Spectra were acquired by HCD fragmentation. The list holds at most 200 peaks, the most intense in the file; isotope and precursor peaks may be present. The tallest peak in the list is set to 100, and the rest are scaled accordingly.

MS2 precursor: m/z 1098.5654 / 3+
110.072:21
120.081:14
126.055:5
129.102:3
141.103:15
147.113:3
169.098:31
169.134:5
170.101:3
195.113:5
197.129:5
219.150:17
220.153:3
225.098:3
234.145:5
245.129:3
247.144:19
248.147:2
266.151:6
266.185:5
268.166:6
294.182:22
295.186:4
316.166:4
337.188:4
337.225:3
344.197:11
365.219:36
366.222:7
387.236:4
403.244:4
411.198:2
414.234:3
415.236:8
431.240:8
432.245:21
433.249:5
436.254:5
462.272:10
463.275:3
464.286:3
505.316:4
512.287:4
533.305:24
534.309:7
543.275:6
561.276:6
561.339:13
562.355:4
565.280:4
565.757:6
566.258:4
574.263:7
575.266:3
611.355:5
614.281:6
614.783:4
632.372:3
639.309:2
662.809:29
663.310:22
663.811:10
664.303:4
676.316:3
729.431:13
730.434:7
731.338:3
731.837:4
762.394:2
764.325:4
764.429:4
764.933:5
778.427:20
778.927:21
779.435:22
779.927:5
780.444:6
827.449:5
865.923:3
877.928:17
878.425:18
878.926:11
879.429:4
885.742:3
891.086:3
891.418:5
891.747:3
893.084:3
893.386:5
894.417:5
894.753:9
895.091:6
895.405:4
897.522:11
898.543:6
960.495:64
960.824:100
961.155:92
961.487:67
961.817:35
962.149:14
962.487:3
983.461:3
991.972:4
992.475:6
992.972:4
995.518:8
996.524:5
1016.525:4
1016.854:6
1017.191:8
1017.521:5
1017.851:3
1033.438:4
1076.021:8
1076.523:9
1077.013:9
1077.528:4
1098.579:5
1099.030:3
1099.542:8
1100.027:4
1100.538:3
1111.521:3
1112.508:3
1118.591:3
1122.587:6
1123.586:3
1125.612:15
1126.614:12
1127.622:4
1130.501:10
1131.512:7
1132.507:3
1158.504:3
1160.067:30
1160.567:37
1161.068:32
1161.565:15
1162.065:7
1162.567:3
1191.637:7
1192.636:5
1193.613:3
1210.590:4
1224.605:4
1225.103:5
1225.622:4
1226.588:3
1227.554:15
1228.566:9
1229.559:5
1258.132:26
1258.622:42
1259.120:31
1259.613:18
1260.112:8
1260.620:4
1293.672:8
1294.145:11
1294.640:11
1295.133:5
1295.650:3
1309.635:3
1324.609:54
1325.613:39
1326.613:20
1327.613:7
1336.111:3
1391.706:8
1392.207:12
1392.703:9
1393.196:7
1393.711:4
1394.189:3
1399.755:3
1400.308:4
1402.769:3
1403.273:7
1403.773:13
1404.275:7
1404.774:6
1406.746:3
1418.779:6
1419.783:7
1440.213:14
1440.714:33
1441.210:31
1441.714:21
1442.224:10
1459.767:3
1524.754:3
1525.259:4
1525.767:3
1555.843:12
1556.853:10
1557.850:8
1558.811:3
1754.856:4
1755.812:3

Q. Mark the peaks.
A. 1324.61 y12; 1325.61 y12 M+1; 1160.57 y22(2+) M+1; 365.22 int(VPAP); 1440.71 y28(2+) M+1; 1161.07 y22(2+) M+2; 1441.21 y28(2+) M+2; 1160.07 y22(2+); 662.81 y12(2+); 1258.13 y24(2+); 533.31 int(PAPPVA); 294.18 int(PPV); 663.31 y12(2+) M+1; 110.07 immonium H; 1441.71 y28(2+) M+3; 432.25 y4; 1326.61 y12 M+2; 247.14 b2; 878.43 y16(2+) M+1; 219.15 a2; 877.93 y16(2+); 1227.55 y11; 1161.57 y22(2+) M+3; 1440.21 y28(2+); 120.08 immonium F; 561.34 int(PPVAPV); 1392.21 y27(2+) M+1; 344.20 b3; 878.93 y16(2+) M+2; 462.27 int(PAPPV); 1130.50 y10; 663.81 y12(2+) M+2; 1076.52 y20(2+) M+1; 1392.70 y27(2+) M+2; 1228.57 y11 M+1; 1017.19 y30(3+) M+2; 415.24 b4; 1391.71 y27(2+); 1076.02 y20(2+); 431.24 int(PPVH); 534.31 int(PAPPVA) M+1; 366.22 int(VPAP) M+1; 1327.61 y12 M+3; 1393.20 y27(2+) M+3; 1131.51 y10 M+1; 268.17 int(VPA); 1016.85 y30(3+) M+1; 266.15 int(PAP); 543.28 y5-H2O; 565.76 y10(2+); 992.48 y18(2+) M+1; 614.28 y11(2+); 1229.56 y11 M+2; 234.15 y2; 433.25 y4 M+1; 1017.52 y30(3+) M+3; 337.19 int(PAPA); 512.29 b5; 731.84 y13(2+) M+1; 295.19 int(PPV) M+1; 992.97 y18(2+) M+2; 565.28 int(PAPAPM); 879.43 y16(2+) M+3; 387.24 a4; 1754.86 y16; 1016.53 y30(3+); 991.97 y18(2+); 566.26 y10(2+) M+1; 1033.44 y9; 614.78 y11(2+) M+1; 220.15 a2 M+1; 1111.52 y21(2+); 129.10 y1-H2O; 1112.51 y10-H2O; 731.34 y13(2+); 414.23 y4-H2O; 464.29 int(PVAPV); 1132.51 y10 M+2; 147.11 y1; 676.32 y6; 463.28 int(PAPPV) M+1; 983.46 y18-NH3(2+); 248.15 b2 M+1

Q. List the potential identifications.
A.
1. FVPAPPVAPVPAPAPMPPVHPPPPMEDEPTSK (almost certain)